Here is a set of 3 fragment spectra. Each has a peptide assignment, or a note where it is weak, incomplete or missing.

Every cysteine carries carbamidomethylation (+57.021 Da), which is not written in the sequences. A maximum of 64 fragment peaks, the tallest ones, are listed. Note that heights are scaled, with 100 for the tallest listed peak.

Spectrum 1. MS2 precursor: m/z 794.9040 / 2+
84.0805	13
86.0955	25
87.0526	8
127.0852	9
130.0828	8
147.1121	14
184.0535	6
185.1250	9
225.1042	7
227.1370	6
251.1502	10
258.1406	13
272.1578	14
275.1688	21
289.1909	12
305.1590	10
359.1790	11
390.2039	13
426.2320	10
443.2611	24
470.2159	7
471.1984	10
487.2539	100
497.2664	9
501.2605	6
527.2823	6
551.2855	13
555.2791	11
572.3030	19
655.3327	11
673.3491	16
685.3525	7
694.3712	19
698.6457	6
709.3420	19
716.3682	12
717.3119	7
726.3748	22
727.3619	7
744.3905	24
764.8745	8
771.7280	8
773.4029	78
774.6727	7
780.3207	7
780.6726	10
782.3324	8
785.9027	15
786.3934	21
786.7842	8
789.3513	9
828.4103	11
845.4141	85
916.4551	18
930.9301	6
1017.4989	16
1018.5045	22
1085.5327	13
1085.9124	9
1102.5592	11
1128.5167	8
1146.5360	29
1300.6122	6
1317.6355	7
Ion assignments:
| m/z | ion |
|---|---|
| 147.1121 | y(1) |
| 275.1688 | y(2) |
| 390.2039 | y(3) |
| 487.2539 | y(4) |
| 845.4141 | y(7) |
| 916.4551 | y(8) |
| 1017.4989 | y(9) |
| 1146.5360 | y(10) |
| 1317.6355 | y(11) |
| 272.1578 | b(3) |
| 443.2611 | b(4) |
| 572.3030 | b(5) |
| 673.3491 | b(6) |
| 744.3905 | b(7) |
| 1102.5592 | b(10) |
| 258.1406 | y(2)-NH3 |
| 470.2159 | y(4)-NH3 |
| 1128.5167 | y(10)-H2O |
| 1300.6122 | y(11)-NH3 |
| 426.2320 | b(4)-NH3 |
| 555.2791 | b(5)-NH3 |
| 655.3327 | b(6)-H2O |
| 726.3748 | b(7)-H2O |
| 727.3619 | b(7)-NH3 |
| 1085.5327 | b(10)-NH3 |
| 785.9027 | precursor-H2O^2 |
| 786.3934 | precursor-NH3^2 |
| 84.0805 | immonium K-NH3 |
| 86.0955 | immonium L/I |
Proposed peptide: SALK[Carbamyl]ETAPNFPDQK, moderate, 75%; [Carbamyl]-SALKETAPNFPDQK, very low, 15%
Localization is not certain.
Source protein: ABC transporter (HFX_1477, I3R4M5); Location: 129-142; Species: Haloferax mediterranei

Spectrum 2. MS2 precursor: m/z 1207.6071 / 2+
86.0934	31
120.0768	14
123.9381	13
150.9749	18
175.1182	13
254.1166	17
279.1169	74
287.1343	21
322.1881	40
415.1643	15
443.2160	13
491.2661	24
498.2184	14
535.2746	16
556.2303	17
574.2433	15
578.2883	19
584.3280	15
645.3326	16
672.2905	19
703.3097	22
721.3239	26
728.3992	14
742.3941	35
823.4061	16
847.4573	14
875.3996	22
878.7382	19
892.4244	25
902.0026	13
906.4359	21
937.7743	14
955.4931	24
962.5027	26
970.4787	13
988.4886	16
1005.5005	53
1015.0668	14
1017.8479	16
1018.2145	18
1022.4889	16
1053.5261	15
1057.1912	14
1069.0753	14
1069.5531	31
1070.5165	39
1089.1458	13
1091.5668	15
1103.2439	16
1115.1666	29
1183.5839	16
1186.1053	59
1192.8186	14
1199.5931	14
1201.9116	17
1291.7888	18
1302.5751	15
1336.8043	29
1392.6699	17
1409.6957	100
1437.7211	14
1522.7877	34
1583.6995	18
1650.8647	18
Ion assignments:
| m/z | ion |
|---|---|
| 175.1182 | y(1) |
| 322.1881 | y(2) |
| 584.3280 | y(4) |
| 742.3941 | y(6) |
| 955.4931 | y(8) |
| 1070.5165 | y(9) |
| 1409.6957 | y(12) |
| 1522.7877 | y(13) |
| 847.4573 | y(14)^2 |
| 279.1169 | b(2) |
| 491.2661 | b(4) |
| 721.3239 | b(6) |
| 892.4244 | b(7) |
| 1005.5005 | b(8) |
| 1392.6699 | y(12)-NH3 |
| 703.3097 | b(6)-H2O |
| 875.3996 | b(7)-NH3 |
| 988.4886 | b(8)-NH3 |
| 287.1343 | internal-DK[Carbamyl] |
| 443.2160 | internal-LVDD |
Proposed peptide: FMLVDDK[Carbamyl]LPELDNVASYVFR, high, 90%
Intensity explained: 44%; Cleavages seen: 11 of 19; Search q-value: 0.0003; Source protein: ABC transporter (HFX_1477, I3R4M5); Location: 143-162; Species: Haloferax mediterranei

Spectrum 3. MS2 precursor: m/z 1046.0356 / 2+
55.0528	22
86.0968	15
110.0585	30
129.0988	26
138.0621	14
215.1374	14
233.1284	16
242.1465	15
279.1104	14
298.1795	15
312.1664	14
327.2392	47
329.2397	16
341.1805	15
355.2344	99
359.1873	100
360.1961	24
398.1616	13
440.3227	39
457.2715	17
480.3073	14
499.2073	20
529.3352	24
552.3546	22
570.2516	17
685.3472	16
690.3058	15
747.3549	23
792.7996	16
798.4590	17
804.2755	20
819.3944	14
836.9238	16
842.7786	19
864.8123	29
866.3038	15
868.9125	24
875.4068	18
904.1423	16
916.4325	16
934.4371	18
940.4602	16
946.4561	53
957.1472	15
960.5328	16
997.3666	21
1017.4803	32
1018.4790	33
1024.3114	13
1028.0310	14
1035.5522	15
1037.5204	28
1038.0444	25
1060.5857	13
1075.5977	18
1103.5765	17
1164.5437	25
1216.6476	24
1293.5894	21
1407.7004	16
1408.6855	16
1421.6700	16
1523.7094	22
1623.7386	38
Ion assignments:
| m/z | ion |
|---|---|
| 359.1873 | y(3) |
| 747.3549 | y(7) |
| 875.4068 | y(9) |
| 946.4561 | y(10) |
| 1017.4803 | y(11) |
| 1164.5437 | y(12) |
| 1293.5894 | y(13) |
| 1421.6700 | y(14) |
| 1623.7386 | y(16) |
| 868.9125 | y(17)^2 |
| 242.1465 | b(3) |
| 355.2344 | b(4) |
| 798.4590 | b(8) |
| 1216.6476 | b(12) |
| 341.1805 | y(3)-H2O |
| 327.2392 | a(4) |
| 1037.5204 | precursor-NH3^2 |
| 86.0968 | immonium L/I |
| 1018.4790 | y(11) isotope |
Proposed peptide: LAGLLTTQEFAAGAGETTPDK, very high, 99%
Intensity explained: 44%; Cleavages seen: 11 of 20; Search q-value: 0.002; Source protein: ABC transporter (HFX_1477, I3R4M5); Location: 173-193; Species: Haloferax mediterranei

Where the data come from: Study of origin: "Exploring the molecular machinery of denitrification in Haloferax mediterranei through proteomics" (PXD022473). organism=Haloferax mediterranei ATCC 33500. Membrane pellet solubilised with Triton X-100, enriched by DEAE-Sepharose then Q-Sepharose; TCA precipitation, reduction, alkylation, trypsin in-solution digestion, C18 desalting; Agilent 1290 LC with AdvanceBio peptide mapping column, 6550 QTOF, positive ESI, Auto MS/MS top 20. The proteins were cleaved with trypsin. Fragmentation: CID.